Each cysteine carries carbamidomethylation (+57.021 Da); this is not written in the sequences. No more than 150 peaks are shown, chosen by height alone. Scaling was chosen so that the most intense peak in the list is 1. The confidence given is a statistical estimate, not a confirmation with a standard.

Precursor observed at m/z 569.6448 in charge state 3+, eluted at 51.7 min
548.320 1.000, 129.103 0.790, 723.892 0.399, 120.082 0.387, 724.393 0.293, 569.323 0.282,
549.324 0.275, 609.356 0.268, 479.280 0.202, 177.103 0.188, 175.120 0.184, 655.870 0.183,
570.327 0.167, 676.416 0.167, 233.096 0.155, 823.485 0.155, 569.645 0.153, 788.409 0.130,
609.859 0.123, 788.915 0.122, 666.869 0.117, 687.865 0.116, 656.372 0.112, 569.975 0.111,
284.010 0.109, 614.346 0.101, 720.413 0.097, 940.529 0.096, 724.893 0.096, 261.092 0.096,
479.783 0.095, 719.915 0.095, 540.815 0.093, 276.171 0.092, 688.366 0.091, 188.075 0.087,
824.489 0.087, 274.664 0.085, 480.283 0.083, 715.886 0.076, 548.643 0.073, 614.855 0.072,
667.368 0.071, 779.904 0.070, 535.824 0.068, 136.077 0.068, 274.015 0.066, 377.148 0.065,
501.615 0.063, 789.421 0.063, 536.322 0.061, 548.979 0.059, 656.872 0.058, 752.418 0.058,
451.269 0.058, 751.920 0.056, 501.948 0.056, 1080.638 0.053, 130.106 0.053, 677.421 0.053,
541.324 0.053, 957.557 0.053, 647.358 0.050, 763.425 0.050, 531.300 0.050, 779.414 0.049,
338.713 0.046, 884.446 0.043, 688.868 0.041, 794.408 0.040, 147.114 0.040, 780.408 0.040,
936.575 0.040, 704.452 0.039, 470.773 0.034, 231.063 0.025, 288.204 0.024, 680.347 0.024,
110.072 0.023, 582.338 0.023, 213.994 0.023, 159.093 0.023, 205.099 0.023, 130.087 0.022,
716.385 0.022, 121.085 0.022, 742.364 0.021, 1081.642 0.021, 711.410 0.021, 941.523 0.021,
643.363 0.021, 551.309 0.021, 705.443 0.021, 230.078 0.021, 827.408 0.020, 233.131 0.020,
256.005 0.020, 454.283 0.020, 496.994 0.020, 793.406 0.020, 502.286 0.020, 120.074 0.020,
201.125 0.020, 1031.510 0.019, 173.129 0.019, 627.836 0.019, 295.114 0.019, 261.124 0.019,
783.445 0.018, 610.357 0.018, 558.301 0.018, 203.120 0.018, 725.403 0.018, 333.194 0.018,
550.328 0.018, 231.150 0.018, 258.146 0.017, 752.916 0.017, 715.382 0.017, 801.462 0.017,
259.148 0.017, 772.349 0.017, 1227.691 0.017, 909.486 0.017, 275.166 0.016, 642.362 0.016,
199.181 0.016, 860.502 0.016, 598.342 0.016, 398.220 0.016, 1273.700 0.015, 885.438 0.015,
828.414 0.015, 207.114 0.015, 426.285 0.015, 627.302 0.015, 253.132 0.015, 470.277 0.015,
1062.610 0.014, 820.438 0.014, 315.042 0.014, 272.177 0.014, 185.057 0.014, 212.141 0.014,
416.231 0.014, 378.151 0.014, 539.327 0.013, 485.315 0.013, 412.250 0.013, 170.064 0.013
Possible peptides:
  GFKM(+15.99)FGSLFKPYIR | very high, 99%
Molecular formula: C83H123N19O18S
Calculated mass: 1705.9014 Da
Precursor mass error: +6.5 ppm
Cleavages seen: 11 of 13
Source protein: Pleckstrin homology domain-containing family G member 5 (PLEKHG5, O94827)
Position in protein: 424-437
Assigned peaks: 120.082 is immonium F; 121.085 is immonium F isotope; 136.077 is immonium Y; 175.120 is y(1); 177.103 is a(2); 205.099 is b(2); 258.146 is int. GSL; 274.664 is y(4)²⁺; 275.166 is y(4)²⁺ isotope; 288.204 is y(2); 333.194 is b(3); 338.713 is y(5)²⁺; 412.250 is y(6)²⁺; 416.231 is b(4)-CH4SO; 451.269 is y(3); 501.615 is y(12)³⁺; 501.948 is y(12)³⁺ isotope; 502.286 is y(12)³⁺ 2nd isotope; 531.300 is y(4)-NH3; 540.815 is y(9)²⁺; 548.320 is y(4); 549.324 is y(4) isotope; 550.328 is y(4) 2nd isotope; 569.645 is precursor³⁺; 569.975 is precursor³⁺ isotope; 614.346 is y(10)²⁺; 627.302 is b(5); 655.870 is y(11)-CH4SO²⁺; 656.372 is y(11)-CH4SO²⁺ isotope; 656.872 is y(11)-CH4SO²⁺ 2nd isotope; 676.416 is y(5); 677.421 is y(5) isotope; 687.865 is y(11)²⁺; 688.366 is y(11)²⁺ isotope; 688.868 is y(11)²⁺ 2nd isotope; 719.915 is y(12)-CH4SO²⁺; 720.413 is y(12)-CH4SO²⁺ isotope; 751.920 is y(12)²⁺; 752.418 is y(12)²⁺ isotope; 752.916 is y(12)²⁺ 2nd isotope; 820.438 is b(8)-CH4SO; 823.485 is y(6); 824.489 is y(6) isotope; 884.446 is b(8); 936.575 is y(7); 1031.510 is b(9); 1062.610 is y(9)-H2O; 1080.638 is y(9); 1081.642 is y(9) isotope; 1227.691 is y(10)

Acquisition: Material from Homo sapiens was analysed. The proteins were cleaved with trypsin. The experiment used HCD for fragmentation.